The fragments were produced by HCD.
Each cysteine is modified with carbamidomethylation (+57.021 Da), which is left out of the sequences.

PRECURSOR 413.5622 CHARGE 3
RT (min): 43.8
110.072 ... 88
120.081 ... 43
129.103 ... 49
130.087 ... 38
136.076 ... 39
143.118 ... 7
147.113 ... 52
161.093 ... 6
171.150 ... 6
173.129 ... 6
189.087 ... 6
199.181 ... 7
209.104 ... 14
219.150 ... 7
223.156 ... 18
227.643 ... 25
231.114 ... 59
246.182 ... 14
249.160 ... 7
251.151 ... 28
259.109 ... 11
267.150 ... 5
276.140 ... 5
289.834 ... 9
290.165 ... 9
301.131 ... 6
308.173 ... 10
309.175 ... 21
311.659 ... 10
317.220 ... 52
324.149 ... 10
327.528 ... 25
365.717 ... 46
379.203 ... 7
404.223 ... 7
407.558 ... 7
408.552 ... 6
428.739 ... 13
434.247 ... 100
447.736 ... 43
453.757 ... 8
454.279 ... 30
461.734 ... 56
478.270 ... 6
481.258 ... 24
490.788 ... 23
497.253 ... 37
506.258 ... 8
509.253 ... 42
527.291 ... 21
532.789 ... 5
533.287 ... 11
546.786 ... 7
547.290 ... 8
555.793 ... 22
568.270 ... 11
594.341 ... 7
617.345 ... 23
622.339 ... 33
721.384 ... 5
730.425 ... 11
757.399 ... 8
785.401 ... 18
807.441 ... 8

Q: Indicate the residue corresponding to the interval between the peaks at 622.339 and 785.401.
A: Measured gap 163.062 versus residue mass 163.063: a match to tyrosine (Y).

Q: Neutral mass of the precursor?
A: First m/z − 1.00728, then × 3: 1237.665 Da.

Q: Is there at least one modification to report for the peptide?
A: Affirmative: cyclisation to pyroglutamate on the N-terminus.

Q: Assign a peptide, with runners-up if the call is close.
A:
1) [Gln->pyro-Glu]-QFLHIYHAVK: 0.99

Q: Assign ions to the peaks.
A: [(110.072, "imm(H)"), (120.081, "imm(F)"), (129.103, "y1-18"), (130.087, "y1-17"), (136.076, "imm(Y)"), (147.113, "y1"), (209.104, "internal-HA"), (223.156, "internal-LH-28"), (227.643, "y4^2+"), (231.114, "a2"), (246.182, "y2"), (251.151, "internal-LH"), (259.109, "b2"), (289.834, "y7^3+"), (290.165, "y7^3+ M+1"), (301.131, "internal-YH"), (308.173, "internal-HAV"), (309.175, "y5^2+"), (317.220, "y3"), (327.528, "y8^3+"), (365.717, "y6^2+"), (407.558, "p-18^3+"), (434.247, "y7^2+"), (454.279, "y4"), (461.734, "b7^2+"), (481.258, "a4"), (490.788, "y8^2+"), (497.253, "b8^2+"), (509.253, "b4"), (546.786, "b9^2+"), (547.290, "b9^2+ M+1"), (594.341, "a5"), (617.345, "y5"), (622.339, "b5"), (730.425, "y6"), (785.401, "b6")]